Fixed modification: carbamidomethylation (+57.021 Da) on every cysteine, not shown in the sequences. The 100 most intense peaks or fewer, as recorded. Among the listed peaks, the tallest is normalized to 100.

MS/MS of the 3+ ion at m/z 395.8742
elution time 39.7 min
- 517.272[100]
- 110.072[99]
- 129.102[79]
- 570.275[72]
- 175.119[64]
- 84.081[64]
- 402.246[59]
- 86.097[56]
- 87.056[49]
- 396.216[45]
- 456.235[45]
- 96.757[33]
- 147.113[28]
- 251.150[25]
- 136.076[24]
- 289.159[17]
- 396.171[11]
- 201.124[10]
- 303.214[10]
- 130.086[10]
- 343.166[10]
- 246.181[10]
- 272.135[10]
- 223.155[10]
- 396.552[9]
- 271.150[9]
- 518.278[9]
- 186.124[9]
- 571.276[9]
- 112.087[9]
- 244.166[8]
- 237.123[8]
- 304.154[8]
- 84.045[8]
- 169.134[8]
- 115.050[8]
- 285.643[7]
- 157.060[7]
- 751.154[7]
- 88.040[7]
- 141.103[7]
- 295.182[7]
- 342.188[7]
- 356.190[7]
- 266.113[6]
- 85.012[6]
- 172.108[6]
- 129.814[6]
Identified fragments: 175.119 y1, 289.159 y2, 402.246 y3, 517.272 y4, 271.150 b2, 342.188 b3, 456.235 b4, 570.275 b5, 285.643 b5(2+), 272.135 y2-17, 86.097 Imm-L/I, 87.056 Imm-N, 88.040 Imm-D, 112.087 Imm-R-17, 518.278 y4+i, 571.276 b5+i
Peptide matches: {"RNANNVDLNR": "99%"}
PTMs: none
Chemical formula: C46H80N20O17
Calculated monoisotopic mass: 1184.6010 Da
Error: -0.2 ppm
Share of listed intensity explained: 47%
Bond coverage: 8 of 9
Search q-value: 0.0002
Measured neutral mass: 1184.601 Da
Order not fixed by the main ion series: R1-N2

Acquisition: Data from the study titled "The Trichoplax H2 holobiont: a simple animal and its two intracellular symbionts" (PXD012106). Species sampled: Trichoplax sp. H2. Experimental condition: material: whole animals. For digestion, trypsin was used. Instrument used: Q Exactive. Fragmentation used: HCD.